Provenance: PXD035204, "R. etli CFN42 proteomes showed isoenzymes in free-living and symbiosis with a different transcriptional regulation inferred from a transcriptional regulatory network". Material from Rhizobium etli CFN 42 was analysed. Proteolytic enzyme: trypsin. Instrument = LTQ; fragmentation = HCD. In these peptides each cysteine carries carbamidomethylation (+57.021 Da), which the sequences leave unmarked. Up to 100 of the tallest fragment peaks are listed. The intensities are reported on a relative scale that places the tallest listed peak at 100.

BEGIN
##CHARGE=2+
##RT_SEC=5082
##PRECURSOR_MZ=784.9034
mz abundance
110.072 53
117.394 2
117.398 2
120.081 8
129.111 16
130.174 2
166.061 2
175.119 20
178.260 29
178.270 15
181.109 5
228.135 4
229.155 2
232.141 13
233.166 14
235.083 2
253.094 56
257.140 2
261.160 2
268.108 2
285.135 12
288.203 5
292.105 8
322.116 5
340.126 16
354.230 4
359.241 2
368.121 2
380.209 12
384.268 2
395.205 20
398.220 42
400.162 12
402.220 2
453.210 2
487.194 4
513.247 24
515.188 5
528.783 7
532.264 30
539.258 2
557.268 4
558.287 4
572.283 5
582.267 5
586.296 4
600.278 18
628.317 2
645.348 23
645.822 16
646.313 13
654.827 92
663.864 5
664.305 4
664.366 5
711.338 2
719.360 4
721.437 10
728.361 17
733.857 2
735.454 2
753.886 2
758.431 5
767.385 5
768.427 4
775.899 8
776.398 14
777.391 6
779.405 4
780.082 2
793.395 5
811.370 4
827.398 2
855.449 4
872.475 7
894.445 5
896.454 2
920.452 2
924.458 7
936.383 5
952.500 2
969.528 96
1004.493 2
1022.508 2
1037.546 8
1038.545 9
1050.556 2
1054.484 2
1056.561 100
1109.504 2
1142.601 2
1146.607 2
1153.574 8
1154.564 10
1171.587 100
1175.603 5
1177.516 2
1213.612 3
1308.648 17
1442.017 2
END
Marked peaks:
- 175.119: y1
- 232.141: y2
- 395.205: y3
- 532.264: y4
- 645.348: y5
- 758.431: y6
- 872.475: y7
- 969.528: y8
- 1056.561: y9
- 528.783: y9^2
- 1171.587: y10
- 586.296: y10^2
- 1308.648: y11
- 654.827: y11^2
- 728.361: y12^2
- 261.160: b2
- 398.220: b3
- 513.247: b4
- 600.278: b5
- 811.370: b7
- 924.458: b8
- 1037.546: b9
- 628.317: y5-17
- 855.449: y7-17
- 952.500: y8-17
- 1038.545: y9-18
- 1153.574: y10-18
- 1154.564: y10-17
- 645.822: y11-18^2
- 646.313: y11-17^2
- 719.360: y12-18^2
- 380.209: b3-18
- 582.267: b5-18
- 233.166: a2
- 572.283: a5
- 775.899: parent-18^2
- 776.398: parent-17^2
- 228.135: NI internal
- 253.094: HD internal
- 257.140: FH-28 internal
- 285.135: FH internal
- 322.116: HDS-18 internal
- 340.126: HDS internal
- 400.162: FHD internal
- 487.194: FHDS internal
- 110.072: imm(H)
- 120.081: imm(F)
Candidate sequences:
1) LFHDSPNILHYGR, high
PTMs: none
Precursor mass error: +1.7 ppm
Bonds covered: 12 of 12
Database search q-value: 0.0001
From protein: Methionine aminopeptidase (map1, Q2K945)
Position in protein: 189-201
Organism: Rhizobium etli
Order not fixed by the main ion series: none